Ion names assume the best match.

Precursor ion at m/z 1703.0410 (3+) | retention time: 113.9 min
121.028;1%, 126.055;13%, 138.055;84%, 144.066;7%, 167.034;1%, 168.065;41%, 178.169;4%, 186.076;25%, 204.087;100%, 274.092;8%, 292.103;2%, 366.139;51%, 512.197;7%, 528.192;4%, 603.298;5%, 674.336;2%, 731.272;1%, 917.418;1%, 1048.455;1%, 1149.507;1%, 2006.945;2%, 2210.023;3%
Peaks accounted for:
| m/z | ion |
|---|---|
| 138.055 | HexNAc fragment oxonium |
| 144.066 | HexNAc fragment oxonium |
| 168.065 | HexNAc-2H2O oxonium |
| 186.076 | HexNAc-H2O oxonium |
| 204.087 | HexNAc oxonium |
| 274.092 | NeuAc-H2O oxonium |
| 292.103 | NeuAc oxonium |
| 366.139 | HexHexNAc oxonium |
| 512.197 | HexHexNAcFuc oxonium |
| 528.192 | Hex2HexNAc oxonium |
| 603.298 | y5 |
| 674.336 | y6 |
| 917.418 | y8 |
| 1048.455 | y9 |
| 1149.507 | y10 |
| 2006.945 | Y0 |
| 2210.023 | Y1 |
Leading candidate: AVISMLNETMNEAPEETK plus an N-glycan near 3098 Da; its composition is open, taking the precursor as the M+2 isotope peak
Est. probability: 0.90

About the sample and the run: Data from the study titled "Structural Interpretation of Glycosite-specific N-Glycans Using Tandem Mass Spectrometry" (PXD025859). Conditions of this sample: organism: Mus musculus; material: brain; treatment: untreated; extract: C18 desalting, MAX then HILIC glycopeptide enrichment. The digesting enzyme was trypsin. Run on Orbitrap Fusion Lumos, fragmented with HCD.